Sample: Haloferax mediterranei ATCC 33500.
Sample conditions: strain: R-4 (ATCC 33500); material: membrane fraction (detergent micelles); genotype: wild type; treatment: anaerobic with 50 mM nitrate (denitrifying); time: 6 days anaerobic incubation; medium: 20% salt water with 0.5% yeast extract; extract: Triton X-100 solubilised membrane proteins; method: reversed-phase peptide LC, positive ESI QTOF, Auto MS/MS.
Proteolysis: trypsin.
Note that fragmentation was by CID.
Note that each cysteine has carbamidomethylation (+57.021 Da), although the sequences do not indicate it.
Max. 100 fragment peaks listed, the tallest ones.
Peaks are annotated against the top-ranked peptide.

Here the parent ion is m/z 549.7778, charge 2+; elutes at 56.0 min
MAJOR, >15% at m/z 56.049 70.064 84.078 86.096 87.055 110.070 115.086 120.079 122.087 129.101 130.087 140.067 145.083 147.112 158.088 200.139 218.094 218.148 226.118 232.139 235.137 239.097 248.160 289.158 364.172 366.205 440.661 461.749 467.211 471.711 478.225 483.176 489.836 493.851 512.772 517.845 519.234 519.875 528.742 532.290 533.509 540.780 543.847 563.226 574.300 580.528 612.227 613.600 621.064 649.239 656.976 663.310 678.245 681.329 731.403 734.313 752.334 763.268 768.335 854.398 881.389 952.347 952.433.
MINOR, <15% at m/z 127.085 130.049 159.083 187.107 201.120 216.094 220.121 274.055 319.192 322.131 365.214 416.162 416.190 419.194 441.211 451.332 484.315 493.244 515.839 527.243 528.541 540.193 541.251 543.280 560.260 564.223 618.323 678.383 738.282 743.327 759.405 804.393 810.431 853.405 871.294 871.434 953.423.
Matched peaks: 147.11 -> y1 +K; 218.15 -> y2 +A; 365.21 -> y3 +F; 471.71 -> y7^2+; 419.19 -> b3 +RFD; 734.31 -> b5 +EW; 881.39 -> b6 +F; 952.43 -> b7 +A; 129.10 -> y1-H2O; 130.09 -> y1-NH3; 200.14 -> y2-H2O; 201.12 -> y2-NH3; 663.31 -> y5-NH3; 541.25 -> precursor-NH3^2+; 120.08 -> imm F
Proposed sequence: RFDEWFAK - very likely, 90%
Formula: C53H71N13O13
Monoisotopic mass: 1097.5294 Da
Precursor mass error: +10.6 ppm
Bond coverage: 5 of 7
Protein: FAD-dependent oxidoreductase (fixC, I3R5W1)
Location: 130-137